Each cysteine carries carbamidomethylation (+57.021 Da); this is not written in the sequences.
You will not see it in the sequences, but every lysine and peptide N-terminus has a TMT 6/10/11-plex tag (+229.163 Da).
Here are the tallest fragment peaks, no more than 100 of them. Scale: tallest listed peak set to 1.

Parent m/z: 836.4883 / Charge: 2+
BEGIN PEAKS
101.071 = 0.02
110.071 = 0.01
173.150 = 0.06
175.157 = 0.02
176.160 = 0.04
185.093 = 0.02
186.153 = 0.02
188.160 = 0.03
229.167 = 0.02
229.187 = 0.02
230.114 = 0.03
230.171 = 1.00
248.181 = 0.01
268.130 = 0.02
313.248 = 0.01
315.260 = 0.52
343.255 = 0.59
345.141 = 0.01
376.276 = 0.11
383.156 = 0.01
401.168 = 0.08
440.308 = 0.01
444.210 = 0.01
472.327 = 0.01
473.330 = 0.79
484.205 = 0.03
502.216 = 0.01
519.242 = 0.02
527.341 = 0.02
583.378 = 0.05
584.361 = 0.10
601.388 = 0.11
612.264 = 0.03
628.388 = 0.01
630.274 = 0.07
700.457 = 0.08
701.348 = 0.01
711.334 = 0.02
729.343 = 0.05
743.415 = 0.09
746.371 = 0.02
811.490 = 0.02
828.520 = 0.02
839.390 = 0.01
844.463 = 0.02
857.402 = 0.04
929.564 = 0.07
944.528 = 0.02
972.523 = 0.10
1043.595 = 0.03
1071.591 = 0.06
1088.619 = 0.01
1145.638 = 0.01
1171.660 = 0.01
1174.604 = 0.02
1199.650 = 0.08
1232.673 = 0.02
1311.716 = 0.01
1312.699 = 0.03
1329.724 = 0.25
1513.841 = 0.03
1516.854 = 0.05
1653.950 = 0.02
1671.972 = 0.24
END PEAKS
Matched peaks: 376.276 y1, 473.330 y2, 601.388 y3, 700.457 y4, 828.520 y5, 929.564 y6, 1145.638 y8, 1232.673 y9, 1329.724 y10, 343.255 b1, 440.308 b2, 527.341 b3, 628.388 b4, 743.415 b5, 844.463 b6, 972.523 b7, 1071.591 b8, 1199.650 b9, 583.378 y3-H2O, 584.361 y3-NH3, 811.490 y5-NH3, 1311.716 y10-H2O, 1312.699 y10-NH3, 315.260 a1, 944.528 a7, 1043.595 a8, 1171.660 a9, 1671.972 precursor, 185.093 int. PS, 230.114 int. TQ, 345.141 int. DTQ, 401.168 int. PSTD, 444.210 int. DTQV, 502.216 int. PSTDT, 630.274 int. PSTDTQ, 101.071 imm Q, 230.171 whole tag
Top candidate: IPSTDTQVQPK
Probability correct: 0.99
Precursor mass error: +0.7 ppm
Share of listed intensity explained: 88%
Cleavages seen: 10 of 10
Organism: Homo sapiens
Precursor neutral mass: 1670.962 Da

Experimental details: This one is from Homo sapiens. Sample details: strain: iPSC line with NKX2-1 GFP and SFTPC tdTomato reporters; material: iPSC-derived alveolar epithelial type 2 cells; genotype: doxycycline-inducible KRAS G12D in AAVS1; extract: whole proteome; tmt mix: doxycycline vs vehicle. Enzymatic digestion was performed using trypsin. Instrument of acquisition: Q Exactive HF-X. Note that fragments of known charge are reported as if singly charged.